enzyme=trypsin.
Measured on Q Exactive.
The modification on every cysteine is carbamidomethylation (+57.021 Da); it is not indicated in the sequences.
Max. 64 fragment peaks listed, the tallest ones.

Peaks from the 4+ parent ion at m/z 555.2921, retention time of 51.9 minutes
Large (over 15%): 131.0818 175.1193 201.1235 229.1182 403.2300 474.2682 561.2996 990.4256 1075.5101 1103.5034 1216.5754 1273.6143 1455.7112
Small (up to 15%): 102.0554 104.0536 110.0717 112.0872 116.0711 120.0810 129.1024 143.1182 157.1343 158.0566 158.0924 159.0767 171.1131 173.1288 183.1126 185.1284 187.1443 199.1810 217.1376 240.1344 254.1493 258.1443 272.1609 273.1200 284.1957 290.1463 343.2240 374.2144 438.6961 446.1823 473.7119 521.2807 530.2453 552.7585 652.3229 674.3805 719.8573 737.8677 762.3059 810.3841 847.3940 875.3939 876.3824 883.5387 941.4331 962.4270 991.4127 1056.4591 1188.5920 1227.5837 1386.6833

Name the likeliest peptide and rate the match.
VEVNCHHNIIGLSALSAIDR [very high]

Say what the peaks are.
- immonium E, 102.0554
- immonium H, 110.0717
- immonium R-17, 112.0872
- int(SA-28), 131.0818
- int(IG-28), 143.1182
- int(AL-28), 157.1343
- y1-17, 158.0924
- int(SA), 159.0767
- int(IG), 171.1131
- y1, 175.1193
- int(AL), 185.1284
- a2, 201.1235
- b2, 229.1182
- int(GLS-18), 240.1344
- int(LSA-18), 254.1493
- int(GLS), 258.1443
- int(LSA), 272.1609
- y2-17, 273.1200
- int(IIG), 284.1957
- y2, 290.1463
- y3, 403.2300
- b7^2+, 438.6961
- y4, 474.2682
- y5, 561.2996
- y6, 674.3805
- b7, 876.3824
- a8, 962.4270
- b8, 990.4256
- a9, 1075.5101
- b9, 1103.5034
- a10, 1188.5920
- b10, 1216.5754
- b11, 1273.6143
- b12, 1386.6833
- b13-18, 1455.7112

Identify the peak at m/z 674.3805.
The ion at m/z 674.3805 is y6, corresponding to the last 6 residues (LSAIDR), charge 1+.

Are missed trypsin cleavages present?
None present.

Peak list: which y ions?
y1, y2, y3, y4, y5 and y6.